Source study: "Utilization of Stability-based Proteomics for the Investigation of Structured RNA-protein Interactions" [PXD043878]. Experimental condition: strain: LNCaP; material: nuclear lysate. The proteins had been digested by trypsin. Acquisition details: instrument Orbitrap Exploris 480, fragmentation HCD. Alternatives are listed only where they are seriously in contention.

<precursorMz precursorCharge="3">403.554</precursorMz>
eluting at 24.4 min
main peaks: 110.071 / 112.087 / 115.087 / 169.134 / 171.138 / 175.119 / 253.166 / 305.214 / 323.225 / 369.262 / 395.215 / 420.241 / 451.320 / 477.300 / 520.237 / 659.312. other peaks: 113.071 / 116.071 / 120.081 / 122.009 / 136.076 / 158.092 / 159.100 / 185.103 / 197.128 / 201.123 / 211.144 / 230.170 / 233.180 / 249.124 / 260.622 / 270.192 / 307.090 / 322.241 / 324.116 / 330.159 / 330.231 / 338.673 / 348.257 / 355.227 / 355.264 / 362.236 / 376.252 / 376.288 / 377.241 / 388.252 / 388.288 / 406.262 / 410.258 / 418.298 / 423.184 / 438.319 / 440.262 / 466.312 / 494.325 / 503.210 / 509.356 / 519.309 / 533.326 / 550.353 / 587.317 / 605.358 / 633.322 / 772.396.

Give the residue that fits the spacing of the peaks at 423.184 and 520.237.
Gap of 97.053 observed, consistent with residue mass 97.053 for proline (P).

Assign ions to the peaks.
ion	m/z
y1 +R	175.119
y2 +C(+45.99)	324.116
y3 +V	423.184
y4 +P	520.237
y4^2	260.622
y5^2 +R	338.673
y6^2 +I	395.215
b1 +(+304.21)-D	420.241
b2 +I	533.326
y1-NH3	158.092
y2-NH3	307.090
y4-NH3	503.210
y5-NH3	659.312
y5-NH3^2	330.159
y6-NH3	772.396
int IRPV	466.312
immonium R-NH3	112.087
cleaved tag	305.214

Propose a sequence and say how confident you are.
* (+304.21)-DIRPVC(+45.99)R [99%]

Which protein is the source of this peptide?
ATP-dependent RNA helicase DDX39A (DDX39A, O00148), residues 233 to 239.

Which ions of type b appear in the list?
b1 and b2.

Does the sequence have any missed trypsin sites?
None present.